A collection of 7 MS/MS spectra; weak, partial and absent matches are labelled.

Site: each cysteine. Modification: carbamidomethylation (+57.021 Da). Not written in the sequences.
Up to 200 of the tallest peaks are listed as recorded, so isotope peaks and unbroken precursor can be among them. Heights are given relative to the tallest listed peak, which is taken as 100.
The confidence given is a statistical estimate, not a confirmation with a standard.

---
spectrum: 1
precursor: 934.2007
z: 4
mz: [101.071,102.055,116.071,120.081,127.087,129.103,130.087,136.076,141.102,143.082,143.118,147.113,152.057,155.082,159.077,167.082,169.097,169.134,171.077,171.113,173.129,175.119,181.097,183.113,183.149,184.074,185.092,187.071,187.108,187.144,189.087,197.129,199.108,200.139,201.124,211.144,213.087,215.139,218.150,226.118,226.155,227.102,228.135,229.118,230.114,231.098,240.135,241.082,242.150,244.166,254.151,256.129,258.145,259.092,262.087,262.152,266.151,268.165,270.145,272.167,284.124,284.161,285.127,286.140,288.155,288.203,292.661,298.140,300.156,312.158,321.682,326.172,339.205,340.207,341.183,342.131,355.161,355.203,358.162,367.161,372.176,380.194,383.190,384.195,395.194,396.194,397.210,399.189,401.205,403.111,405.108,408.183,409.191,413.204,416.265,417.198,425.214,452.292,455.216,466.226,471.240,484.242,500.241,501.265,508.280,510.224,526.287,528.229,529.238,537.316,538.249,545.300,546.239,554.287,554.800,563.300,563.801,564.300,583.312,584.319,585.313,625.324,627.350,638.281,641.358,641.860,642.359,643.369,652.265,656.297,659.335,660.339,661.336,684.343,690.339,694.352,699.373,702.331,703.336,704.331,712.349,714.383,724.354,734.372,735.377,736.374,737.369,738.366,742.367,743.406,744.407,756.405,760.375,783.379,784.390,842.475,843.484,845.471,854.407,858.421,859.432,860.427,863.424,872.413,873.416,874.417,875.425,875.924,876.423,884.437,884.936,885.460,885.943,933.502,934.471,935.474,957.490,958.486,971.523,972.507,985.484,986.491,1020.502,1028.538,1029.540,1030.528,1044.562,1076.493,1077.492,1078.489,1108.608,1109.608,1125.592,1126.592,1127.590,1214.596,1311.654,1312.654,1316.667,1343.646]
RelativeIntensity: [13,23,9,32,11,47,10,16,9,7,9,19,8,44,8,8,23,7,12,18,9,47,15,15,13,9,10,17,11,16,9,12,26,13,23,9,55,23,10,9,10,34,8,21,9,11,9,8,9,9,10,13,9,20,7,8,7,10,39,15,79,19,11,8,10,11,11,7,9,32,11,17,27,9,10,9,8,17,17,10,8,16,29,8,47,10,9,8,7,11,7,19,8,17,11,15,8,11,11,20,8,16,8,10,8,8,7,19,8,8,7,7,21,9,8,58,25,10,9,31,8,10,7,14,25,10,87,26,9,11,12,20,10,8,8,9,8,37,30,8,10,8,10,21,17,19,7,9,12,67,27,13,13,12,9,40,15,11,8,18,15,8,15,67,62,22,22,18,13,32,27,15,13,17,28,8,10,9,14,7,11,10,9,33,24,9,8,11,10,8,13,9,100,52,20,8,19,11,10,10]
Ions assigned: [(101.071, "imm. Q"), (102.055, "imm. E"), (171.077, "b2-H2O+"), (175.119, "y1+"), (189.087, "b2+"), (270.145, "b3-H2O+"), (284.124, "int PEG"), (285.127, "int PEG iso1"), (286.140, "int GEV"), (288.155, "b3+"), (288.203, "y2+"), (300.156, "int LGE"), (312.158, "int PDV"), (321.682, "y5++"), (355.161, "int PEQ"), (358.162, "int VEE"), (372.176, "int EEI"), (383.190, "int APDV"), (384.195, "int APDV iso1"), (397.210, "int IAPD"), (399.189, "b4-H2O+"), (401.205, "int TLGE"), (413.204, "int PDVT"), (416.265, "y3+"), (417.198, "b4+"), (484.242, "int PGEVT"), (526.287, "int PDVTL"), (528.229, "b5-H2O+"), (545.300, "y4+"), (546.239, "b5+"), (563.300, "y10++"), (563.801, "y10++ iso1"), (564.300, "y10++ iso2"), (583.312, "int PDVTLG"), (584.319, "int PDVTLG iso1"), (625.324, "y5-NH3+"), (642.359, "y5+"), (742.367, "b7-H2O+"), (743.406, "y6+"), (744.407, "y6+ iso1"), (760.375, "b7+"), (842.475, "y7+"), (843.484, "y7+ iso1"), (971.523, "y8+"), (1028.538, "y9+"), (1029.540, "y9+ iso1"), (1125.592, "y10+"), (1126.592, "y10+ iso1"), (1127.590, "y10+ iso2"), (1311.654, "y12+"), (1312.654, "y12+ iso1")]
Rank 1: STVEEITPEGTTST(ph)PTIAPDVTLGEPGEVTPEQLR via the M+2 peak (0.35); alternatively STVEEITPEGTTS(ph)TPTIAPDVTLGEPGEVTPEQLR via the M+2 peak (0.15); alternatively STVEEITPEGT(ph)TSTPTIAPDVTLGEPGEVTPEQLR via the M+2 peak (0.10); alternatively STVEEITPEGTT(ph)STPTIAPDVTLGEPGEVTPEQLR via the M+2 peak (0.10)

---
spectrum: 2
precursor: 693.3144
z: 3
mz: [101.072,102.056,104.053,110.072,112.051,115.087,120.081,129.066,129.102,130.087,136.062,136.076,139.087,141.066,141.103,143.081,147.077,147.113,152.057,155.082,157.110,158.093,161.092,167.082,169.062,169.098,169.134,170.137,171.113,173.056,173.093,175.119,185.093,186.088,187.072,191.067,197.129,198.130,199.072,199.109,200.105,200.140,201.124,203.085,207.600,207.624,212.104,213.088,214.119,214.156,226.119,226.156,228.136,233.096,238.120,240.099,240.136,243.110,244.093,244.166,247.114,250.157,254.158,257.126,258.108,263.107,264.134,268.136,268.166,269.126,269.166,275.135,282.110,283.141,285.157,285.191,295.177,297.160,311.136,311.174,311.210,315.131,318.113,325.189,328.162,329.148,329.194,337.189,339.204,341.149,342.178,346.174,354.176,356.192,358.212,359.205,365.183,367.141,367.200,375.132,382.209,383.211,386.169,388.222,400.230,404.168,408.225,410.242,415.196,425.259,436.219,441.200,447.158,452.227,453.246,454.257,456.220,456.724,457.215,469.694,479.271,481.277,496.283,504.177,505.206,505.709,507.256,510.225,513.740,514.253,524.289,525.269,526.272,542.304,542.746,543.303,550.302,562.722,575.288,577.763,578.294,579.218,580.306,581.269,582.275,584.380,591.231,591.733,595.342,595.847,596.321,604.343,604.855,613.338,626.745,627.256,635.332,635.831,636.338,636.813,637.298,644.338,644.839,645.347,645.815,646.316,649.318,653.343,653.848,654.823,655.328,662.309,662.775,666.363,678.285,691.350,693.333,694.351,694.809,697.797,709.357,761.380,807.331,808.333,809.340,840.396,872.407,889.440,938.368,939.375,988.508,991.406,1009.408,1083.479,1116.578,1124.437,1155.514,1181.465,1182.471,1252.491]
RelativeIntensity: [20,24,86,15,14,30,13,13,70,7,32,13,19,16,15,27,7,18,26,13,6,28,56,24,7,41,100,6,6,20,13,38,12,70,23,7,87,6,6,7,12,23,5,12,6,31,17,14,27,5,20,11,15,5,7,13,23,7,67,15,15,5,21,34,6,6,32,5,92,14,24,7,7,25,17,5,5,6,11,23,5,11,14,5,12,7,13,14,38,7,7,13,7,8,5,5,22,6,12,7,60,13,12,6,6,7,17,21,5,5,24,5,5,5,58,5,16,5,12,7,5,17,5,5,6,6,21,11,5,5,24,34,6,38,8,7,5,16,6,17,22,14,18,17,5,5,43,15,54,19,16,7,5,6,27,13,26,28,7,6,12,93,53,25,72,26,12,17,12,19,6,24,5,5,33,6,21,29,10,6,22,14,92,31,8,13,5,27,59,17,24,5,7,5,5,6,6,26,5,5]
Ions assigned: [(102.056, "imm. E"), (104.053, "imm. M"), (143.081, "y2-H2O+"), (161.092, "y2+"), (200.105, "int GAA"), (200.140, "b2+"), (214.119, "int AAA"), (240.136, "int AAP"), (244.093, "int ADG"), (257.126, "y3-H2O+"), (258.108, "y3-NH3+"), (268.166, "int APV"), (269.166, "b3-H3PO4+"), (275.135, "y3+"), (285.157, "int VAN"), (311.174, "int AAAP"), (315.131, "int ADGA"), (318.113, "int MAD"), (328.162, "y4-H2O+"), (329.148, "y4-NH3+"), (339.204, "int AAPV"), (346.174, "y4+"), (356.192, "int VANA"), (367.141, "b3+"), (375.132, "int MADG"), (382.209, "int PVAN"), (383.211, "int PVAN iso1"), (404.168, "b7++"), (441.200, "int PDVE"), (447.158, "b4-NH3+"), (453.246, "int PVANA"), (456.220, "b9-H3PO4++"), (456.724, "b9-H3PO4++ iso1"), (469.694, "b8++"), (505.206, "b9++"), (505.709, "b9++ iso1"), (513.740, "b10-H3PO4++"), (525.269, "y6-NH3+"), (526.272, "y6-NH3+ iso1"), (542.304, "y6+"), (543.303, "y6+ iso1"), (562.722, "b10++"), (577.763, "b12-H3PO4++"), (579.218, "b5+"), (580.306, "b6-H3PO4+"), (591.231, "b11++"), (591.733, "b11++ iso1"), (613.338, "y7+"), (626.745, "b12++"), (678.285, "b6+"), (697.797, "b14++"), (709.357, "b7-H3PO4+"), (807.331, "b7+"), (808.333, "b7+ iso1"), (809.340, "b7+ iso2"), (840.396, "b8-H3PO4+"), (938.368, "b8+"), (939.375, "b8+ iso1"), (991.406, "b9-H2O+"), (1009.408, "b9+"), (1083.479, "b11-H3PO4+"), (1124.437, "b10+"), (1181.465, "b11+"), (1182.471, "b11+ iso1"), (1252.491, "b12+")]
Rank 1: KAS(ph)PDVEMADGAAAAAPVANAA (0.99)
Molecular formula: C83H137N24O34PS
Mass error: +1.3 ppm
Share of listed intensity explained: 39%
From protein: FRQ-interacting RNA helicase (frh, Q1K502)
Cleavage: one end was not made by the enzyme

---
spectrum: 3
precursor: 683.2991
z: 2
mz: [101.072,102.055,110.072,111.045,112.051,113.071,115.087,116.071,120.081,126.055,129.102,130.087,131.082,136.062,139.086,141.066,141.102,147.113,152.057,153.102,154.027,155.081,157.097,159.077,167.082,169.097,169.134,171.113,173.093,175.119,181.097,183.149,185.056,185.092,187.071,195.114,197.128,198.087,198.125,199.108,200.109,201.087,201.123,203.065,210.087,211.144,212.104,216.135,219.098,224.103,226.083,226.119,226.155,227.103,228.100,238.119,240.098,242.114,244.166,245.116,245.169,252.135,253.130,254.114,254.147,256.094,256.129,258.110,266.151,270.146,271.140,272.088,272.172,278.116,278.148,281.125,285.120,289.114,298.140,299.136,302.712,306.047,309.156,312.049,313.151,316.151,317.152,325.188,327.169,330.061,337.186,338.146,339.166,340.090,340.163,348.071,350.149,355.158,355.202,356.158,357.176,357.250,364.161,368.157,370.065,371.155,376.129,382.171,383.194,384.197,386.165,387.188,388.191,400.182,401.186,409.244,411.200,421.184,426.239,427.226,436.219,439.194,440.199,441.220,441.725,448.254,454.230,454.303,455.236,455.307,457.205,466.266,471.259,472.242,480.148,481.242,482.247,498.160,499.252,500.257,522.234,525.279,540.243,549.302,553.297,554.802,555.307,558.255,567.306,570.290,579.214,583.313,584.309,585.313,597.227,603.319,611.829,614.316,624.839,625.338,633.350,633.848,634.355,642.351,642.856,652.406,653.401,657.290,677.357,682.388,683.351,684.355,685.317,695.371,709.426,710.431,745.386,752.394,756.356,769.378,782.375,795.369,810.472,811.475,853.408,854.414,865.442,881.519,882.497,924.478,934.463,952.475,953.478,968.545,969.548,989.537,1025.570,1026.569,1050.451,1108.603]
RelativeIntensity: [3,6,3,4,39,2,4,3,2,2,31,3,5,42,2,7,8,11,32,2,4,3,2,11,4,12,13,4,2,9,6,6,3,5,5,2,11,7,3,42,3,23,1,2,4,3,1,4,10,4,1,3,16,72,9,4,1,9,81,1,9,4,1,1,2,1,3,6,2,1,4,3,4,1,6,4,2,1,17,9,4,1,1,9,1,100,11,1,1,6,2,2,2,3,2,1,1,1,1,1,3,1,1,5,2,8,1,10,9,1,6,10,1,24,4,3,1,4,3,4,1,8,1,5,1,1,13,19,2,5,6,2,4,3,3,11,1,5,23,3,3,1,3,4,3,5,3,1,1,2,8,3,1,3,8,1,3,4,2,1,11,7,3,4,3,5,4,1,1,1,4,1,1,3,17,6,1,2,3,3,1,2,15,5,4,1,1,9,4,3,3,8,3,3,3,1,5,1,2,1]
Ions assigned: [(102.055, "imm. E"), (185.056, "b2-H3PO4+"), (201.087, "y2-H2O+"), (219.098, "y2+"), (240.098, "int GEA-H2O"), (258.110, "int GEA"), (272.088, "b3-H3PO4+"), (298.140, "y3-H2O+"), (316.151, "y3+"), (317.152, "y3+ iso1"), (357.176, "int VGEA"), (370.065, "b3+"), (383.194, "int PVGE"), (384.197, "int PVGE iso1"), (387.188, "y4+"), (388.191, "y4+ iso1"), (400.182, "b4-H3PO4+"), (401.186, "b4-H3PO4+ iso1"), (441.220, "b9-H3PO4++"), (441.725, "b9-H3PO4++ iso1"), (454.230, "int PVGEA"), (455.236, "int PVGEA iso1"), (480.148, "b4-H2O+"), (498.160, "b4+"), (499.252, "b5-H3PO4+"), (500.257, "b5-H3PO4+ iso1"), (579.214, "b5-H2O+"), (597.227, "b5+"), (695.371, "b7-H3PO4+"), (752.394, "b8-H3PO4+"), (769.378, "y8+"), (952.475, "b10-H3PO4+"), (953.478, "b10-H3PO4+ iso1"), (1050.451, "b10+")]
Rank 1: S(ph)DSKVPVGEAPEA (0.90); alternatively SDS(ph)KVPVGEAPEA (0.10)
Molecular formula: C54H89N14O25P
Mass error: -1.8 ppm
Share of listed intensity explained: 25%
From protein: Cell wall biogenesis protein phosphatase Ssd1 (gul-1, Q1K842)
Cleavage: one end was not made by the enzyme

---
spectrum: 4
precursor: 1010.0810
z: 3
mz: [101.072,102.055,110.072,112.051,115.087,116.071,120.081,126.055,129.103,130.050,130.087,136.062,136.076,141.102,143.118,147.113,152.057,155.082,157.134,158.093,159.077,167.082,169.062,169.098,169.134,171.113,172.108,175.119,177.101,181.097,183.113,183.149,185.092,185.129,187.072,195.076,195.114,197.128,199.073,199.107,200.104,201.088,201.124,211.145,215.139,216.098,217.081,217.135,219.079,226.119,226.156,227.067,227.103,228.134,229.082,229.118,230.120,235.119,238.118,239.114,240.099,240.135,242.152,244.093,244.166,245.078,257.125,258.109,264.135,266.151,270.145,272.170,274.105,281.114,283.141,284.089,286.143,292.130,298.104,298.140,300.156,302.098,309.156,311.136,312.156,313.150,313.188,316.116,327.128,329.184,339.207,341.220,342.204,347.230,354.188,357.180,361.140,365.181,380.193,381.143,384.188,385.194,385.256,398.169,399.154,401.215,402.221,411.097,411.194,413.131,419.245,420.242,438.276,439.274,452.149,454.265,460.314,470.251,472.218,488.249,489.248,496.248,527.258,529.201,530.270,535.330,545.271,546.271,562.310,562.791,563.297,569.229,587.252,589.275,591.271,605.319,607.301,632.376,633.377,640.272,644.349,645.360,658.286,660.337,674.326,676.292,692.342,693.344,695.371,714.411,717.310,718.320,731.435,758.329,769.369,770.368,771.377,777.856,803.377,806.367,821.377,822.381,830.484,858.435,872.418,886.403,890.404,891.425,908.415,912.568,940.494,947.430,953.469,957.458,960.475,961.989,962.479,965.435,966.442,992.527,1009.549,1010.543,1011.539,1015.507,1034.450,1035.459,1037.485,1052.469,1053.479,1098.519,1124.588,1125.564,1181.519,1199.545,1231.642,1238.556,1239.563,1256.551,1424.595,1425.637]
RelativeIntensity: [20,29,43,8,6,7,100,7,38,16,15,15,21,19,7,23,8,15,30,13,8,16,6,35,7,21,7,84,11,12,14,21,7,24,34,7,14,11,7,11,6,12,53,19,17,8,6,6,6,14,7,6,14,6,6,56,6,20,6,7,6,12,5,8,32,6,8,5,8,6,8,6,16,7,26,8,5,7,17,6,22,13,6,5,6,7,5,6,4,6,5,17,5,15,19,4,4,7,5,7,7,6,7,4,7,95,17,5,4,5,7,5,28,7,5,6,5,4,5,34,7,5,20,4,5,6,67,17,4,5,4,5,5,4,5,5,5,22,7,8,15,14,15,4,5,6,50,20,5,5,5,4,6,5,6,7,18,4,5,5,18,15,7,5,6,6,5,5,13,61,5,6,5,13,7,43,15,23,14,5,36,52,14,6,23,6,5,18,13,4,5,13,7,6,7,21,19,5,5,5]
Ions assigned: [(102.055, "imm. E"), (120.081, "imm. F"), (157.134, "a2+"), (158.093, "y1-NH3+"), (175.119, "y1+"), (185.129, "b2+"), (244.093, "int GEG"), (244.166, "a3+"), (264.135, "y5-H2O++"), (274.105, "int SGE"), (284.089, "int GED-H2O"), (286.143, "int DAV"), (292.130, "int GFS"), (298.104, "int EGE-H2O"), (300.156, "int LDA"), (302.098, "int GED"), (316.116, "int EGE"), (329.184, "b4+"), (357.180, "int AVEG"), (384.188, "y3-NH3+"), (401.215, "y3+"), (402.221, "y3+ iso1"), (411.194, "y7++"), (488.249, "y4+"), (489.248, "y4+ iso1"), (527.258, "y5-H2O+"), (545.271, "y5+"), (546.271, "y5+ iso1"), (591.271, "y11-H2O++"), (658.286, "b7-H3PO4+"), (674.326, "y6-H2O+"), (692.342, "y6+"), (693.344, "y6+ iso1"), (771.377, "b8-H3PO4+"), (803.377, "y7-H2O+"), (821.377, "y7+"), (822.381, "y7+ iso1"), (886.403, "b9-H3PO4+"), (890.404, "y8-H2O+"), (908.415, "y8+"), (947.430, "y9-H2O+"), (965.435, "y9+"), (966.442, "y9+ iso1"), (1034.450, "y10-H2O+"), (1035.459, "y10-H2O+ iso1"), (1052.469, "y10+"), (1053.479, "y10+ iso1"), (1181.519, "y11-H2O+"), (1199.545, "y11+"), (1238.556, "y12-H2O+"), (1239.563, "y12-H2O+ iso1"), (1256.551, "y12+")]
Rank 1: ALSGES(ph)MLDAVEGEDGEGFSGSEFGSPER via the M+2 peak (0.45); alternatively ALS(ph)GESMLDAVEGEDGEGFSGSEFGSPER via the M+2 peak (0.30); alternatively ALSGESMLDAVEGEDGEGFS(ph)GSEFGSPER via the M+2 peak (0.15)
From protein: LAlv9 family protein (NCU07023, V5IMN4)

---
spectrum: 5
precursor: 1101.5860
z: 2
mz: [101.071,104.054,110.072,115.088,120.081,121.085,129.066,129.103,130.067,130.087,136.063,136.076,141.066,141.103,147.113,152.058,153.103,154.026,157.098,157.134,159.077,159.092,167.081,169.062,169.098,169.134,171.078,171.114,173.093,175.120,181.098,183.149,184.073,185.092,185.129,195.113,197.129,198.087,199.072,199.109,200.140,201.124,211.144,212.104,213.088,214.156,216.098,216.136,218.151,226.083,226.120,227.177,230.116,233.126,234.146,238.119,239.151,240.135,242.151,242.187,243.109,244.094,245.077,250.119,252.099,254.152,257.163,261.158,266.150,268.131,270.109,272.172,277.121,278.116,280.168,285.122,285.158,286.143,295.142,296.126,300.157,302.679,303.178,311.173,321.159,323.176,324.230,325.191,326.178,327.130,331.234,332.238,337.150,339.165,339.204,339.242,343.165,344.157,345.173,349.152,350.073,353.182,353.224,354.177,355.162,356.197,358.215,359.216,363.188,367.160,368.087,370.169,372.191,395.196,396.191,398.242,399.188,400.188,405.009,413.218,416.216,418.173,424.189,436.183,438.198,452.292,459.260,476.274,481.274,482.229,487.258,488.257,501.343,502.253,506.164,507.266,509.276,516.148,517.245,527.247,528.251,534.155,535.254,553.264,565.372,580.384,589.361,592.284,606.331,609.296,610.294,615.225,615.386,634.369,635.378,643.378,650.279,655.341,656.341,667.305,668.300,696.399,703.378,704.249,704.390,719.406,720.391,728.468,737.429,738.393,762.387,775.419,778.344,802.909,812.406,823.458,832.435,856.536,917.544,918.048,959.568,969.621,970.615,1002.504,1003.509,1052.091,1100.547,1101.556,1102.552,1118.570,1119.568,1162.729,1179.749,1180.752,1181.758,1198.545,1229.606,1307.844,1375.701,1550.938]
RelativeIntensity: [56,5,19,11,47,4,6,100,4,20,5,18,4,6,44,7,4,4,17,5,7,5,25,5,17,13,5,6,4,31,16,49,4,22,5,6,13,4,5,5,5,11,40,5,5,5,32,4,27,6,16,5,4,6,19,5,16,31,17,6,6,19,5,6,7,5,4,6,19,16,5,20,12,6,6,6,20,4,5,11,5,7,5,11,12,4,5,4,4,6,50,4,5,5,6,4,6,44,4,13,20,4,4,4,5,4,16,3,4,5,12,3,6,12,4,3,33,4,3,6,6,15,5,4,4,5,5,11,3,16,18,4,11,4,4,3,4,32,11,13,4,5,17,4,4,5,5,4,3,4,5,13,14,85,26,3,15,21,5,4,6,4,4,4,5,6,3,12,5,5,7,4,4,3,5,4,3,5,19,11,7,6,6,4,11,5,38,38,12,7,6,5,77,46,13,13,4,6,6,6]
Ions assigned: [(101.071, "imm. Q"), (129.103, "y1-H2O+"), (130.087, "y1-NH3+"), (147.113, "y1+"), (159.077, "a2+"), (169.062, "b2-H2O+"), (200.140, "y2-H2O+"), (201.124, "y2-NH3+"), (218.151, "y2+"), (270.109, "b3-H3PO4+"), (285.158, "int LNG"), (324.230, "int PIL"), (331.234, "y3+"), (332.238, "y3+ iso1"), (339.242, "int KPI"), (343.165, "int VDQ"), (350.073, "b3-H2O+"), (356.197, "int QLN"), (367.160, "b4-H3PO4+"), (368.087, "b3+"), (372.191, "int DQK"), (398.242, "int LNGI"), (399.188, "int PSVD"), (400.188, "int PSVD iso1"), (413.218, "int QLNG"), (452.292, "int PILQ"), (501.343, "y5+"), (527.247, "int PSVDQ"), (528.251, "int PSVDQ iso1"), (534.155, "b5-H2O+"), (553.264, "b6-H3PO4+"), (565.372, "int PILQL"), (615.386, "y6+"), (655.341, "int PSVDQK"), (656.341, "int PSVDQK iso1"), (668.300, "b7-H3PO4+"), (728.468, "y7+"), (856.536, "y8+"), (917.544, "y17++"), (918.048, "y17++ iso1"), (969.621, "y9+"), (1052.091, "parent-H3PO4++"), (1162.729, "y11-NH3+"), (1179.749, "y11+"), (1180.752, "y11+ iso1"), (1181.758, "y11+ iso2"), (1307.844, "y12+"), (1550.938, "y14+")]
Rank 1: EGT(ph)PSVDQKPILQLNGILAK via the M+1 peak (0.99)
Molecular formula: C94H162N25O33P
Share of listed intensity explained: 33%
From protein: SAGA complex subunit Spt7 (bdp-2, Q7S592)

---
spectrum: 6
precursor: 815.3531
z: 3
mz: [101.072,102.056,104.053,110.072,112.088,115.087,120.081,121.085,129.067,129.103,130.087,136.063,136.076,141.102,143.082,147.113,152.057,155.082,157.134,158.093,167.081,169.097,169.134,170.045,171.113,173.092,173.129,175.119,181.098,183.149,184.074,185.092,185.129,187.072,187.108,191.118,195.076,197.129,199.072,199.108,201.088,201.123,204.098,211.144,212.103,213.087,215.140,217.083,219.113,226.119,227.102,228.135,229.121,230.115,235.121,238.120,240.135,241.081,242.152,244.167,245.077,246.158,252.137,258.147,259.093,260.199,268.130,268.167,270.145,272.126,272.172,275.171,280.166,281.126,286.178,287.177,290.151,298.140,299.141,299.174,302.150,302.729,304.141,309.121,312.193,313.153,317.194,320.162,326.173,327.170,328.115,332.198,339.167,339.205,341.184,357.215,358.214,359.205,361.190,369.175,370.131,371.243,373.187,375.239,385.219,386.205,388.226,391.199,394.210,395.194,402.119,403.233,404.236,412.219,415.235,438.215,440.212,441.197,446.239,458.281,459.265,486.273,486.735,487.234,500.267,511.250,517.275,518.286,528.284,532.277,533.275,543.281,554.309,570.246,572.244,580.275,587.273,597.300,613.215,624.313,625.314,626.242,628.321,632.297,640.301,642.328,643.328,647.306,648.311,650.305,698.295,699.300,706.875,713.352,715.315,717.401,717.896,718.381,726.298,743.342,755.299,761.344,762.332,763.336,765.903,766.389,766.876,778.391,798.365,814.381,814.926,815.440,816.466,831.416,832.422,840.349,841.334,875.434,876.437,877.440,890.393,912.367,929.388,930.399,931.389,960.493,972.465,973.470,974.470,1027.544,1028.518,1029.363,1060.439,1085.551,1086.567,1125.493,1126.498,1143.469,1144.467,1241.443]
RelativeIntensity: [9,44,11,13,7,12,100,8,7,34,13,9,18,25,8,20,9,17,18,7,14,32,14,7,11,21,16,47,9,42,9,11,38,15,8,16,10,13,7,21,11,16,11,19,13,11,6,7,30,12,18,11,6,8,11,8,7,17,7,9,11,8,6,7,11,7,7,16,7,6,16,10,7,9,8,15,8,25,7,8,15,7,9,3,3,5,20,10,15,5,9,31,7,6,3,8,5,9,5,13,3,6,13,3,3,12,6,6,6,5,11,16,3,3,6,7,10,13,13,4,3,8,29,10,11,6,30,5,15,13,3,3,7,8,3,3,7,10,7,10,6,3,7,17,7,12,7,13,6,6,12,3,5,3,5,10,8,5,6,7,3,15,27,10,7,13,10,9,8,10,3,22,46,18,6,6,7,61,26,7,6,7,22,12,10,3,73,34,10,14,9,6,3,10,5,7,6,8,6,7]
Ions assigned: [(101.072, "imm. Q"), (102.056, "imm. E"), (104.053, "imm. M"), (129.103, "y1-H2O+"), (130.087, "y1-NH3+"), (147.113, "y1+"), (201.123, "y2-NH3+"), (258.147, "y3-NH3+"), (275.171, "y3+"), (385.219, "y4-H2O+"), (386.205, "y4-NH3+"), (403.233, "y4+"), (404.236, "y4+ iso1"), (438.215, "y8++"), (486.735, "y9++"), (487.234, "y9++ iso1"), (532.277, "y5+"), (543.281, "y10++"), (647.306, "y6+"), (648.311, "y6+ iso1"), (715.315, "b7-H2O+"), (762.332, "y7+"), (763.336, "y7+ iso1"), (931.389, "b9-H2O+"), (972.465, "y9+"), (973.470, "y9+ iso1"), (974.470, "y9+ iso2"), (1060.439, "b10-H2O+"), (1085.551, "y10+"), (1241.443, "b11-H2O+")]
Rank 1: MSGLESQTDET(ph)VLPLDDEQGAK via the M+1 peak (0.25); alternatively MSGLES(ph)QTDETVLPLDDEQGAK via the M+1 peak (0.25); alternatively MS(ph)GLESQTDETVLPLDDEQGAK via the M+1 peak (0.20); alternatively MSGLESQT(ph)DETVLPLDDEQGAK via the M+1 peak (0.10)
From protein: SAP domain-containing protein (NCU07731, Q7S8Q9)

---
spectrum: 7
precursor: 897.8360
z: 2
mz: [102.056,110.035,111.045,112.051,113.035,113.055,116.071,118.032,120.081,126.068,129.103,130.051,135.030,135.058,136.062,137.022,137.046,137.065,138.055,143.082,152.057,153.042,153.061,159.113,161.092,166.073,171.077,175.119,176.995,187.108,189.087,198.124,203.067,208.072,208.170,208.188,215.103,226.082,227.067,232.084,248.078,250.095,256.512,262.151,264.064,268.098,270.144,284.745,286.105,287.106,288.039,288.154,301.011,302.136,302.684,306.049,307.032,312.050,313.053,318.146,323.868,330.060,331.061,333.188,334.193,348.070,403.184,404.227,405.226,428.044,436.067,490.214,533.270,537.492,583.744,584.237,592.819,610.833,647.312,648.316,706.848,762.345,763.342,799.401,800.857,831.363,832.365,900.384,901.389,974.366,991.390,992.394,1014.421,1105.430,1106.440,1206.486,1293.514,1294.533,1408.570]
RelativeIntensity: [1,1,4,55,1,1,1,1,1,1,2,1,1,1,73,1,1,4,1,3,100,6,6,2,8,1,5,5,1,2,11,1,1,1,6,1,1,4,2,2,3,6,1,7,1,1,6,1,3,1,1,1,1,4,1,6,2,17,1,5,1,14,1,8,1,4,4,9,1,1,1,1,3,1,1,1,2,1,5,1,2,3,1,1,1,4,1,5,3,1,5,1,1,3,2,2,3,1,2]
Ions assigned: [(102.056, "imm. E"), (161.092, "a2+"), (171.077, "b2-H2O+"), (175.119, "y1+"), (189.087, "b2+"), (262.151, "y2+"), (270.144, "b3-H2O+"), (288.154, "b3+"), (302.136, "int SVD"), (333.188, "y3+"), (334.193, "y3+ iso1"), (403.184, "b4+"), (404.227, "y4+"), (490.214, "b5+"), (533.270, "y5+"), (647.312, "y6+"), (648.316, "y6+ iso1"), (762.345, "y7+"), (763.342, "y7+ iso1"), (831.363, "y8-H3PO4+"), (832.365, "y8-H3PO4+ iso1"), (991.390, "y9-H3PO4+"), (992.394, "y9-H3PO4+ iso1"), (1105.430, "y10-H3PO4+"), (1106.440, "y10-H3PO4+ iso1"), (1206.486, "y11-H3PO4+"), (1293.514, "y12-H3PO4+")]
Rank 1: TSVDSTNCS(ph)DNEAASR via the M+1 peak (0.99)
Molecular formula: C63H105N22O35PS
Share of listed intensity explained: 21%
From protein: Uncharacterized protein (NCU07238, Q7RWA8)

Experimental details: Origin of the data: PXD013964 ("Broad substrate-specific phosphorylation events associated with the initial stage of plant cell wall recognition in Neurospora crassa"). The biological source of the sample is Neurospora crassa. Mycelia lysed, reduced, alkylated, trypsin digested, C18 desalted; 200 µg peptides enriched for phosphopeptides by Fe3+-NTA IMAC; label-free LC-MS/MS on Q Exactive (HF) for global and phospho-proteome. The digestion used trypsin.